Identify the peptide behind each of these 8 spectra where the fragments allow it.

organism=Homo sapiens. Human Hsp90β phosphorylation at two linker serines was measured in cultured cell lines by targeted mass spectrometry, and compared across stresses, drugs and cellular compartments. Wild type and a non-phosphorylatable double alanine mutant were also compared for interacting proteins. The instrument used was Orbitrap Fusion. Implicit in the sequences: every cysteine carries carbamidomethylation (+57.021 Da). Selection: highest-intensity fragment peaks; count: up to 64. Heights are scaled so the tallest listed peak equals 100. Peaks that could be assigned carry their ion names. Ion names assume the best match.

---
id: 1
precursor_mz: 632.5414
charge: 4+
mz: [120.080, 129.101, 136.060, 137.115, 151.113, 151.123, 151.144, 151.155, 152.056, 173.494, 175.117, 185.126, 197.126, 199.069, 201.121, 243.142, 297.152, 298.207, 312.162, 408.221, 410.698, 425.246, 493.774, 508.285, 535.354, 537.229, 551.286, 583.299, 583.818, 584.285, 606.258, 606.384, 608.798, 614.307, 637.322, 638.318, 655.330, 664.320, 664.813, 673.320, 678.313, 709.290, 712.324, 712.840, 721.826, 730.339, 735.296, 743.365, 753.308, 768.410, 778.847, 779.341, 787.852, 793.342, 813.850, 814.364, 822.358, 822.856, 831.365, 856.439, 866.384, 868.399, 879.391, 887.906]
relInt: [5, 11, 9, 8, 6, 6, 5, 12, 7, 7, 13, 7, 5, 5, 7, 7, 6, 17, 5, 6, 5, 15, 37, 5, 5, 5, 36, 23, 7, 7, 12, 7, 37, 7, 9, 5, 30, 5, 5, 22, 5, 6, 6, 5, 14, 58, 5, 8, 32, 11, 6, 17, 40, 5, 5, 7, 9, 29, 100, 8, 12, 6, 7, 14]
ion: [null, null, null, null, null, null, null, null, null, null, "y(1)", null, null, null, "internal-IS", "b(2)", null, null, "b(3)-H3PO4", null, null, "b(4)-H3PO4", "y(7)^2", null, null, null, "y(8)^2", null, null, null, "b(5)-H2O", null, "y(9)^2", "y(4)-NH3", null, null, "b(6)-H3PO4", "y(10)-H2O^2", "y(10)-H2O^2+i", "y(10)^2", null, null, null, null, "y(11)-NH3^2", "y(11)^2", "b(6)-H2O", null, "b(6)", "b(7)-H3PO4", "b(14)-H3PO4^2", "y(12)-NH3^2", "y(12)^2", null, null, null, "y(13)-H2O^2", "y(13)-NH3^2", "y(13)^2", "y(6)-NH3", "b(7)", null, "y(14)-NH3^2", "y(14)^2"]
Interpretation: KNS(ph)ITEISDNEDDLLEYHRR
Certainty: firm
Order taken from the database: K1-N2, S3-E6, L14-R19

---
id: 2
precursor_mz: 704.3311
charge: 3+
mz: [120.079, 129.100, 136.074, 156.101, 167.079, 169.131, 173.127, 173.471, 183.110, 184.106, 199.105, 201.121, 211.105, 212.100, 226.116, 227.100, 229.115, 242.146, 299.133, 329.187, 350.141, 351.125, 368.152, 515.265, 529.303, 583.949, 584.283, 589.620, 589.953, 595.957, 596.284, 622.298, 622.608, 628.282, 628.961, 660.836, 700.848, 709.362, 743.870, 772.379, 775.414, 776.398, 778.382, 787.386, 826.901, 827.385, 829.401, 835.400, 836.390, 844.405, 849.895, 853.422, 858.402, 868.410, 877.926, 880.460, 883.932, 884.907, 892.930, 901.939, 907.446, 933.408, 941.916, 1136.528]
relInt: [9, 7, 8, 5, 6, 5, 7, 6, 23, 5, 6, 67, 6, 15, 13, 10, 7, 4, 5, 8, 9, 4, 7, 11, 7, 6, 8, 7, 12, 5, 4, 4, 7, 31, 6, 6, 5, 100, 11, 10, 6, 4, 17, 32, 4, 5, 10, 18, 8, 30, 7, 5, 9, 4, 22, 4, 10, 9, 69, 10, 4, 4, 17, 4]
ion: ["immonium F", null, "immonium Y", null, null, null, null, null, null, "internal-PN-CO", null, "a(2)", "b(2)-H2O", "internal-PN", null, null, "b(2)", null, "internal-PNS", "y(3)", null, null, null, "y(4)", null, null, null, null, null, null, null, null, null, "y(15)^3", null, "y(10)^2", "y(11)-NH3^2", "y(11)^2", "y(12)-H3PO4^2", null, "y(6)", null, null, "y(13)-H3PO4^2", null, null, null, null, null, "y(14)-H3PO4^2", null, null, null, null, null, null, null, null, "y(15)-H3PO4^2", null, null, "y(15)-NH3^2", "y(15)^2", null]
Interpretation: EVPNSS(ph)PPRYEFLWGPR
Certainty: good
Order taken from the database: E1-V2, P3-S6, P8-E11, F12-L13, G15-R17

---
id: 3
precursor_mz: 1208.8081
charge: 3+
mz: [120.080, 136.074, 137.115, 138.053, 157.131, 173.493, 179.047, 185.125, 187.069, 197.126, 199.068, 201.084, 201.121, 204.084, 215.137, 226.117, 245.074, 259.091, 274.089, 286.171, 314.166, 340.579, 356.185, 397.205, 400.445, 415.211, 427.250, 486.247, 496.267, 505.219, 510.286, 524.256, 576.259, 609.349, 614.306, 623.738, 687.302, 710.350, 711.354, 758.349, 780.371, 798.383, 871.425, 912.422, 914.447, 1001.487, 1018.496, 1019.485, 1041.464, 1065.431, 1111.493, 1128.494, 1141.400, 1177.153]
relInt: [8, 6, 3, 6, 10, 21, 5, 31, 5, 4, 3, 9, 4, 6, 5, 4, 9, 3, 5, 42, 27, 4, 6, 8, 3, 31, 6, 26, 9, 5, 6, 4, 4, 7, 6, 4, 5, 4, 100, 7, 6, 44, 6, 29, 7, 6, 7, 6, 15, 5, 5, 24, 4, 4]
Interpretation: unknown

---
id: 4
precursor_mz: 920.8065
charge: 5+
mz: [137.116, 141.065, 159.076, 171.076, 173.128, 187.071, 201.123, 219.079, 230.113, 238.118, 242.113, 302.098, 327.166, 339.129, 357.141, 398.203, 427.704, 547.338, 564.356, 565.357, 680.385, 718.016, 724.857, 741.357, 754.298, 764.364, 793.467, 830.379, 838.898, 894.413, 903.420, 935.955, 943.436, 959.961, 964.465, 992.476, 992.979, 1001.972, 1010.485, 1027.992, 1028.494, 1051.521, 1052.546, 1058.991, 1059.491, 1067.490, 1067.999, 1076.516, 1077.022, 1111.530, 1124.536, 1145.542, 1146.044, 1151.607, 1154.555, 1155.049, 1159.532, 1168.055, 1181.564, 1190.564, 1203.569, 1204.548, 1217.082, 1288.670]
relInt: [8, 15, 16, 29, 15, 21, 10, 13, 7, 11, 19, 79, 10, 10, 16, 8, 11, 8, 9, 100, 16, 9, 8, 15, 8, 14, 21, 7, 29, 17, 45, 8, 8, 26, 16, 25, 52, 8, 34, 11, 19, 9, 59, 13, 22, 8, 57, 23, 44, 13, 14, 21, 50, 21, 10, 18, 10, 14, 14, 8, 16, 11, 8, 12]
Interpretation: no peptide assigned

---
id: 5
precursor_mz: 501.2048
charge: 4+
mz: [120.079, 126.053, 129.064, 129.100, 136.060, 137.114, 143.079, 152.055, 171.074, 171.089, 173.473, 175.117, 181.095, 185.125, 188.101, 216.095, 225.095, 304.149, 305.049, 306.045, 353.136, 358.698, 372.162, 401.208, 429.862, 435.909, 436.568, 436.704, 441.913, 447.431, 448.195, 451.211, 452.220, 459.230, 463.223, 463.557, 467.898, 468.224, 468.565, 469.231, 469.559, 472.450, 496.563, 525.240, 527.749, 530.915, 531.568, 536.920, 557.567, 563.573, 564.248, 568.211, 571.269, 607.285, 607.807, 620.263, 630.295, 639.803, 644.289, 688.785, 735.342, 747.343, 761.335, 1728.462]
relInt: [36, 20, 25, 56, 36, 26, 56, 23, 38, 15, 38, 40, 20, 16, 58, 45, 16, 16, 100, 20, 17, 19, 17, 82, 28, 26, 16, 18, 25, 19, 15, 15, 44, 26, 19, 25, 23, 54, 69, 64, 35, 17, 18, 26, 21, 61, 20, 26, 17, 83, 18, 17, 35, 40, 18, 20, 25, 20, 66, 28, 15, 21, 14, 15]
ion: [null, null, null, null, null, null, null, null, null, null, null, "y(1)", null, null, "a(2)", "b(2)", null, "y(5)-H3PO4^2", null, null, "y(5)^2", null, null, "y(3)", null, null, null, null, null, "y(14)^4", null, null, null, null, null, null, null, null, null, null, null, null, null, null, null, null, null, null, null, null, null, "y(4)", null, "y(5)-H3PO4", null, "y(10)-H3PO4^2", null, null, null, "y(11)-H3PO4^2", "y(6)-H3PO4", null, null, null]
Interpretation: NTPSQHS(ph)HSIQHS(ph)PER
Certainty: tentative
Also possible: NTPSQHSHS(ph)IQHS(ph)PER, speculative

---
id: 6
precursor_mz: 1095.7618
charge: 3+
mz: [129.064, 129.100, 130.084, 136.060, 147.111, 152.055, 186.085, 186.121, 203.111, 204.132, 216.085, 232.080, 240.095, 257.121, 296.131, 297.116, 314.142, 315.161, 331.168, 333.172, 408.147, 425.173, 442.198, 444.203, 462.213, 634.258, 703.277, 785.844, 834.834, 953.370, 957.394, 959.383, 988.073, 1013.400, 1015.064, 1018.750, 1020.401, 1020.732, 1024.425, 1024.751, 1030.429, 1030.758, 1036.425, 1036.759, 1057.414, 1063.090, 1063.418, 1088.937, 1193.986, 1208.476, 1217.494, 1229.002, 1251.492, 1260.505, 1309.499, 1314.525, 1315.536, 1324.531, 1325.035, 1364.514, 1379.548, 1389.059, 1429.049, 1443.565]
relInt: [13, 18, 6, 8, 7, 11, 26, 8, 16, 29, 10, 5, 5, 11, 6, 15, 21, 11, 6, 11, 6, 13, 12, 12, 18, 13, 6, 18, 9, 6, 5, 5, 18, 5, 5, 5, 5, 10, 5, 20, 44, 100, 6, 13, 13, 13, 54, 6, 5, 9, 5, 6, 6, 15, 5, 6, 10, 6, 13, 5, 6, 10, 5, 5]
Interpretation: no peptide assigned

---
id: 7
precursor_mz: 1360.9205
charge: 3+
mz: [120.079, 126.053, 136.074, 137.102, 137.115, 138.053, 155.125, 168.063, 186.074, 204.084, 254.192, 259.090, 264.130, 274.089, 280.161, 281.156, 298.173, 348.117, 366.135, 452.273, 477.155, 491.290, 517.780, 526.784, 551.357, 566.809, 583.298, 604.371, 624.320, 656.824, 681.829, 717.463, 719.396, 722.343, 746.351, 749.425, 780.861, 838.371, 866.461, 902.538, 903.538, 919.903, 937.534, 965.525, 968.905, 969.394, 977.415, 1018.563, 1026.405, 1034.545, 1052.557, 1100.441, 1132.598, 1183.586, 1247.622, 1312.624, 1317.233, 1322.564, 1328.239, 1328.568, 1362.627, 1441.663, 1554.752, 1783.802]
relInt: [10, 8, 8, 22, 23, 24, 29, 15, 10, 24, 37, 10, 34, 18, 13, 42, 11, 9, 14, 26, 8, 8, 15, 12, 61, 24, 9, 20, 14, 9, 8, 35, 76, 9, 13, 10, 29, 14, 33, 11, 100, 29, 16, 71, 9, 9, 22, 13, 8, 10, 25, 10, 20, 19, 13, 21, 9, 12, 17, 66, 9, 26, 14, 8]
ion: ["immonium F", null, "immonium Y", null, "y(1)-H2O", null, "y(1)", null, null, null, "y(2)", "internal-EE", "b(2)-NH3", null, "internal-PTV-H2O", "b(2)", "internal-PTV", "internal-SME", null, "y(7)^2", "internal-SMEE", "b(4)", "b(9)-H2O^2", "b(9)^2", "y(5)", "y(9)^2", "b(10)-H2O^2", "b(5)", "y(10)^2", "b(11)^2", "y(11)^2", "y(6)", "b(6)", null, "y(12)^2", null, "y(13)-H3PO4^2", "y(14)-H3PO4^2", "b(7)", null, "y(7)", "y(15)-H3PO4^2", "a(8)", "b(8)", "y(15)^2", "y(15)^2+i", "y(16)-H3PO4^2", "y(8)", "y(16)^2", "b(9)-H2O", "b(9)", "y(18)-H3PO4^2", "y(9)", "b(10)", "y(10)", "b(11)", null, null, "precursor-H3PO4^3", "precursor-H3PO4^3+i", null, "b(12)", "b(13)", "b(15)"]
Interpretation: NR(+10)PLLDFVSMEELNDMDDYDS(ph)EDDNDWR(+10)PTVVK(+8)
Certainty: firm
Order taken from the database: N1-R2, P3-L4, N14-D15, M16-D17, Y19-S21, P29-V31

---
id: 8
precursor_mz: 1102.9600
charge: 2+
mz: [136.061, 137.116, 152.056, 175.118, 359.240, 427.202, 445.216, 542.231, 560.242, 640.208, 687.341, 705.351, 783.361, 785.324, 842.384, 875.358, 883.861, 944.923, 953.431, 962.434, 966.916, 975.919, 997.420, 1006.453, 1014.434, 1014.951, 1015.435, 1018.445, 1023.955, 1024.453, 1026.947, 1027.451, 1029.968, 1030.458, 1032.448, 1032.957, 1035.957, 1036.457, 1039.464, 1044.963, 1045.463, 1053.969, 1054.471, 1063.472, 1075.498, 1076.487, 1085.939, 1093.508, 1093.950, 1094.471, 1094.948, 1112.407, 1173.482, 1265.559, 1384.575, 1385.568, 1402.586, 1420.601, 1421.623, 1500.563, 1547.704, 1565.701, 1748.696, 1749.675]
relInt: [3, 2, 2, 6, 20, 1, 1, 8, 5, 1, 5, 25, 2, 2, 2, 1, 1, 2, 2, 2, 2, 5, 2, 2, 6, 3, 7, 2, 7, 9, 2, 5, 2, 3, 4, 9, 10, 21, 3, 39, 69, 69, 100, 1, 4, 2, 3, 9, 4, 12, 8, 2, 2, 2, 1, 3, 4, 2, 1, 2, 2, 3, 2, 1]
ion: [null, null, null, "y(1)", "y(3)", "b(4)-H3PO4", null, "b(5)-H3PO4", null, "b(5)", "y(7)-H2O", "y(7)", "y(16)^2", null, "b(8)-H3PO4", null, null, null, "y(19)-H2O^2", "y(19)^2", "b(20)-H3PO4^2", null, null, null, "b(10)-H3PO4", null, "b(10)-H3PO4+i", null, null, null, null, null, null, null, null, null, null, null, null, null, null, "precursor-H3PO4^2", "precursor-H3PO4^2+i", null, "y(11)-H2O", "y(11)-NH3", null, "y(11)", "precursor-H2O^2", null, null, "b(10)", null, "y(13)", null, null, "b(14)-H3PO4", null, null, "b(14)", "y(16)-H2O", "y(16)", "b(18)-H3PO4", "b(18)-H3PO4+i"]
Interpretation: NS(ph)SRDSGRGDSVSDSGSDALR
Certainty: tentative
Also possible: NSS(ph)RDSGRGDSVSDSGSDALR, tentative